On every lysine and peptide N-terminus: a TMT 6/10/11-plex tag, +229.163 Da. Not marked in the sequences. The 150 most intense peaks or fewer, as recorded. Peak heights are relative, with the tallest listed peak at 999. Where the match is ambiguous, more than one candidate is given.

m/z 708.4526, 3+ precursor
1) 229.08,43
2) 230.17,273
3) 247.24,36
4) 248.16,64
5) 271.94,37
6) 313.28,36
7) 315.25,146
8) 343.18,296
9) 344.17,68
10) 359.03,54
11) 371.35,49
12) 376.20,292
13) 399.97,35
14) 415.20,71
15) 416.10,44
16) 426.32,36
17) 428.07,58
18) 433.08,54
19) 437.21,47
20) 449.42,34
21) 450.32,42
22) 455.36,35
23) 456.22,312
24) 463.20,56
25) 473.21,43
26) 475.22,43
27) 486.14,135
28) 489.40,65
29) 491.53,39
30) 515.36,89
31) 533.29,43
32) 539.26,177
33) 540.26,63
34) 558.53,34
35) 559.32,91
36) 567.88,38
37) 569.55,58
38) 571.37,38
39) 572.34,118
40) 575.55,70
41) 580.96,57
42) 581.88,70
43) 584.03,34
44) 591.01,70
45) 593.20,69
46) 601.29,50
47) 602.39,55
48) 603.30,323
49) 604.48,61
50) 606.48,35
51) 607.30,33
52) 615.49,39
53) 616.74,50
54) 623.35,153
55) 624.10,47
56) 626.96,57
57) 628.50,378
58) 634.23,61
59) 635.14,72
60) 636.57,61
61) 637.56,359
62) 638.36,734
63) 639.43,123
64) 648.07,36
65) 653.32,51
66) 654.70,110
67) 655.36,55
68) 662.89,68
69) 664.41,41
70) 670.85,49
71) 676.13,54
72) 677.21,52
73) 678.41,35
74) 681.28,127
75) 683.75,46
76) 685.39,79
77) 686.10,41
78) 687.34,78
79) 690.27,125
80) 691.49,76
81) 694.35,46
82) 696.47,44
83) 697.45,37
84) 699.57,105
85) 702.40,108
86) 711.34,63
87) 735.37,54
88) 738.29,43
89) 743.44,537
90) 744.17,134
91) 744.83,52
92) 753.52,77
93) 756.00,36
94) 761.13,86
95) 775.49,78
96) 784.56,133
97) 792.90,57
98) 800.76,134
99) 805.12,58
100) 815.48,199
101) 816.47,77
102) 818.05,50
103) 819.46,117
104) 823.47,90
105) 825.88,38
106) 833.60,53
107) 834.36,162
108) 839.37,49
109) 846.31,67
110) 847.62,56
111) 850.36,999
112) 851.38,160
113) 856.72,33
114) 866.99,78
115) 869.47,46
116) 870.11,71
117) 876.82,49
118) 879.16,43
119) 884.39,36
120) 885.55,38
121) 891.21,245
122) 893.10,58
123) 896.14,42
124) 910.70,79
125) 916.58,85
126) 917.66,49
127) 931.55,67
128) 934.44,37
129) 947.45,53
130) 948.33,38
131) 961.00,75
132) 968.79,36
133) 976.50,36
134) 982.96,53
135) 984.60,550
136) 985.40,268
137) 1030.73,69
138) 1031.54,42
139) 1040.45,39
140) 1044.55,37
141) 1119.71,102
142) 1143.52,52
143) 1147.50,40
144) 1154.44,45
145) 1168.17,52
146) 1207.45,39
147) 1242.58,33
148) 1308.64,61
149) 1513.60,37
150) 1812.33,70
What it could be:
#1 ILFVITKPDVYK - 0.99
Modified residues: only the fixed ones
Elemental formula: C95[13C]12H174N17[15N]3O23
Precursor error: -0.7 ppm
Intensity explained: 44%
Observed mass: 2122.336 Da
Fragment ions: 315.25 a1 | 343.18 b1 | 376.20 y1 | 456.22 b2 | 539.26 y2 | 540.26 y2 isotope | 603.30 b3 | 628.50 b7-H2O^2 | 637.56 b7^2 | 638.36 y3 | 639.43 y3 isotope | 654.70 y7^2 | 702.40 b4 | 711.34 y8^2 | 735.37 y4-H2O | 743.44 b9^2 | 761.13 y9^2 | 792.90 b10^2 | 815.48 b5 | 816.47 b5 isotope | 834.36 y10^2 | 850.36 y5 | 851.38 y5 isotope | 891.21 y11^2 | 916.58 b6 | 917.66 b6 isotope | 1308.64 y7

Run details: Organism(s): Homo sapiens. The sample: strain: HEK293T; material: cells; extract: streptavidin pull-down of biotinylated proteins; mixed conditions: BioID2 alone, BioID2-polyGP, -polyGA, -polyPA, -polyGR, -polyPR, pools. Proteins were cut into peptides with trypsin. Acquired on Orbitrap Fusion Lumos with CID. MS2 resolution: low (0.5 m/z tolerance).